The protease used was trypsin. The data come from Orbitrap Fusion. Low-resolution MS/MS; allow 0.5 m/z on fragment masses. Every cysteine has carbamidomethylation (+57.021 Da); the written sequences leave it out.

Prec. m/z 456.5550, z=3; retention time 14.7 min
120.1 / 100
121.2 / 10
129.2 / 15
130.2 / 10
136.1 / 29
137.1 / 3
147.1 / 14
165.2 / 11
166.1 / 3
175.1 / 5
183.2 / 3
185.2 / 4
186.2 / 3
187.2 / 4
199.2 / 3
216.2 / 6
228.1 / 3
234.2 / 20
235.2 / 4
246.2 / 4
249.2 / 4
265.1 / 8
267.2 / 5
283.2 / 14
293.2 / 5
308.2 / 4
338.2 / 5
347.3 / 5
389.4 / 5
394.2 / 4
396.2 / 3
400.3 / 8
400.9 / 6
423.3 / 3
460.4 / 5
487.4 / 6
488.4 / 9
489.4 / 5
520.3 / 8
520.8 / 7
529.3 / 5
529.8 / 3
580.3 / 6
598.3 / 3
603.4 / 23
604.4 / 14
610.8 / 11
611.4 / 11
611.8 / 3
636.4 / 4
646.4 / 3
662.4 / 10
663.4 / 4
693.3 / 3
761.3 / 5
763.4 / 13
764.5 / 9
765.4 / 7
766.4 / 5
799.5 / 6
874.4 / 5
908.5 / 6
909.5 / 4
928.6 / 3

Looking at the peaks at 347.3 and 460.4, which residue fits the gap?
The spacing of 113.1 matches leucine or isoleucine (L/I), whose residue mass is 113.1.

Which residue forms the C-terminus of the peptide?
Lysine, symbol K.

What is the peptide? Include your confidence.
FYEEHSDILSK
Match confidence: very strong

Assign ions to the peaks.
120.1 [immonium F]; 129.2 [y1-H2O+]; 136.1 [immonium Y]; 147.1 [y1+]; 234.2 [y2+]; 283.2 [a2+]; 293.2 [b2-H2O+]; 347.3 [y3+]; 400.3 [y7++]; 460.4 [y4+]; 529.3 [y9++]; 610.8 [y10++]; 662.4 [y6+]; 663.4 [y6+ 13C]; 799.5 [y7+]; 908.5 [b7+]; 909.5 [b7+ 13C]; 928.6 [y8+]